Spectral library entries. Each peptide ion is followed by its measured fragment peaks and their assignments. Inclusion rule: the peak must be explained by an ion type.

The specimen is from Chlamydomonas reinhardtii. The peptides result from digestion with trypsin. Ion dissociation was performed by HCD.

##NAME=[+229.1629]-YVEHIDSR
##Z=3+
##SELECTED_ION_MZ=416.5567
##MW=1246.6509
110.071, 100.0 <imm. H>
112.087, 5.7 <imm. R-NH3>
136.076, 18.5 <imm. Y>
158.092, 11.9 <y1-NH3+>
175.119, 24.7 <y1+>
201.123, 2.2 <internal-VE-CO>
223.155, 6.5 <internal-HI-CO>
229.118, 2.2 <internal-VE>
230.170, 36.5 <tag ion>
244.140, 3.4 <y2-H2O+>
245.124, 9.2 <y2-NH3+>
249.098, 4.9 <internal-EH-H2O>
251.150, 2.6 <internal-HI>
262.151, 88.5 <y2+>
267.108, 3.2 <internal-EH>
314.163, 4.4 <y5++>
348.166, 2.1 <internal-VEH-H2O>
360.151, 3.8 <y3-NH3+>
365.238, 11.3 <a1+>
366.177, 3.2 <internal-VEH>
377.178, 17.2 <y3+>
379.704, 3.8 <b4++>
393.233, 48.9 <b1+>
464.307, 11.3 <a2+>
490.262, 10.6 <y4+>
492.302, 32.2 <b2+>
593.349, 14.3 <a3+>
621.344, 43.9 <b3+>
627.320, 4.7 <y5+>
730.408, 2.7 <a4+>
758.400, 2.2 <b4+>
Confidence in the match: 99%

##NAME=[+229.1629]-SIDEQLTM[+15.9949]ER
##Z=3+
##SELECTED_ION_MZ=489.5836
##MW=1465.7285
112.087, 4.7 <imm. R-NH3>
158.092, 5.4 <y1-NH3+>
175.118, 35.3 <y1+>
230.169, 30.0 <tag ion>
245.076, 4.9 <internal-DE>
286.150, 3.3 <y2-H2O+>
287.134, 3.9 <y2-NH3+>
289.206, 5.1 <a1+>
304.160, 11.9 <y2+>
317.201, 25.8 <b1+>
387.197, 11.4 <y3-CH4SO+>
402.290, 10.0 <a2+>
412.274, 3.3 <b2-H2O+>
430.285, 28.8 <b2+>
451.196, 11.0 <y3+>
545.311, 100.0 <b3+>
552.243, 33.0 <y4+>
601.328, 34.9 <y5-CH4SO+>
646.359, 12.5 <a4+>
647.315, 3.1 <y5-H2O+>
665.327, 11.0 <y5+>
674.353, 34.9 <b4+>
729.385, 3.8 <y6-CH4SO+>
774.417, 8.1 <a5+>
802.411, 19.9 <b5+>
Confidence in the match: 99%

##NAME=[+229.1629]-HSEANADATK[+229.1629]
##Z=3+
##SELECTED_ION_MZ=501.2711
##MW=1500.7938
110.071, 27.7 <imm. H>
158.092, 18.1 <internal-AN-CO>
159.076, 13.4 <internal-AD-CO>
184.118, 8.5 <b1++>
186.087, 21.3 <internal-AN>
187.071, 11.3 <internal-AD>
218.628, 17.3 <b2-H2O++>
227.634, 27.9 <b2++>
230.159, 4.2 <y2-H2O++>
230.169, 97.8 <tag ion>
283.149, 36.1 <b3-H2O++>
292.155, 76.9 <b3++>
318.668, 21.8 <b4-H2O++>
327.673, 55.3 <b4++>
339.233, 19.3 <a1+>
367.228, 72.7 <b1+>
375.688, 13.8 <b5-H2O++>
376.181, 9.2 <b5-NH3++>
376.275, 100.0 <y1+>
384.694, 36.3 <b5++>
420.211, 15.4 <b6++>
426.264, 4.5 <a2+>
436.250, 15.6 <b2-H2O+>
454.259, 30.9 <b2+>
469.214, 10.1 <b7-NH3++>
477.322, 98.1 <y2+>
530.348, 14.8 <y3-H2O+>
548.359, 78.7 <y3+>
555.307, 13.6 <a3+>
565.292, 8.5 <b3-H2O+>
583.302, 68.5 <b3+>
626.344, 14.4 <a4+>
654.339, 48.5 <b4+>
663.384, 39.0 <y4+>
734.418, 7.1 <y5+>
768.382, 24.7 <b5+>
954.445, 4.4 <b7+>
Confidence in the match: 99%

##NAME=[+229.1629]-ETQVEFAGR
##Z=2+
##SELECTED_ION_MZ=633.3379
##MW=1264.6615
112.087, 14.4 <imm. R-NH3>
120.080, 50.3 <imm. F>
157.108, 3.9 <y1-H2O+>
158.092, 31.1 <y1-NH3+>
175.118, 53.9 <y1+>
191.117, 3.8 <internal-FA-CO>
215.113, 21.3 <y2-NH3+>
219.112, 5.0 <internal-FA>
229.118, 4.0 <internal-VE>
230.112, 10.7 <internal-TQ>
230.169, 49.1 <tag ion>
232.139, 10.2 <y2+>
277.117, 3.8 <internal-EF>
286.150, 14.9 <y3-NH3+>
303.176, 9.7 <y3+>
329.181, 4.2 <internal-TQV>
331.216, 24.0 <a1+>
359.211, 40.2 <b1+>
376.185, 4.5 <internal-VEF>
432.264, 3.9 <a2+>
433.218, 9.2 <y4-NH3+>
450.244, 52.4 <y4+>
458.223, 5.1 <internal-TQVE>
460.258, 19.4 <b2+>
560.322, 10.2 <a3+>
570.307, 3.8 <b3-H2O+>
579.286, 11.5 <y5+>
588.317, 73.1 <b3+>
624.331, 14.9 <parent-H2O++>
624.822, 6.9 <parent-NH3++>
659.390, 13.7 <a4+>
678.354, 11.4 <y6+>
687.384, 49.7 <b4+>
788.436, 10.8 <a5+>
789.383, 3.8 <y7-NH3+>
799.400, 3.4 <b5-NH3+>
806.415, 10.4 <y7+>
816.427, 100.0 <b5+>
907.460, 53.0 <y8+>
935.499, 8.8 <a6+>
963.494, 27.9 <b6+>
1034.530, 12.4 <b7+>
Confidence in the match: 99%

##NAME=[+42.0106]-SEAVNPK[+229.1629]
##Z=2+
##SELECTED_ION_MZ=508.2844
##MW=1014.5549
143.117, 4.9 <internal-AV-CO>
171.113, 2.1 <internal-AV>
173.092, 3.9 <internal-EA-CO>
201.087, 4.7 <internal-EA>
230.170, 44.4 <tag ion>
241.081, 72.7 <b2-H2O+>
259.092, 62.4 <b2+>
302.134, 7.3 <a3+>
312.118, 5.9 <b3-H2O+>
330.129, 50.2 <b3+>
376.275, 54.6 <y1+>
473.327, 100.0 <y2+>
569.360, 4.1 <y3-H2O+>
570.344, 6.7 <y3-NH3+>
587.370, 25.3 <y3+>
686.438, 5.7 <y4+>
Confidence in the match: 99%

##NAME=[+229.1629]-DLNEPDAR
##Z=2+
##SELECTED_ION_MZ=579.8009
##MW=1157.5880
112.087, 8.6 <imm. R-NH3>
157.109, 2.3 <y1-H2O+>
158.092, 11.1 <y1-NH3+>
175.119, 44.7 <y1+>
213.087, 7.3 <internal-PD>
229.129, 9.1 <y2-NH3+>
230.170, 29.0 <tag ion>
246.156, 100.0 <y2+>
345.196, 23.4 <b1+>
430.286, 7.9 <a2+>
441.209, 3.0 <y4-NH3+>
458.235, 8.7 <y4+>
458.281, 14.3 <b2+>
544.331, 2.3 <a3+>
572.323, 21.9 <b3+>
673.370, 15.3 <a4+>
701.367, 27.4 <b4+>
814.405, 7.3 <y7+>
913.443, 20.5 <b6+>
Confidence in the match: 99%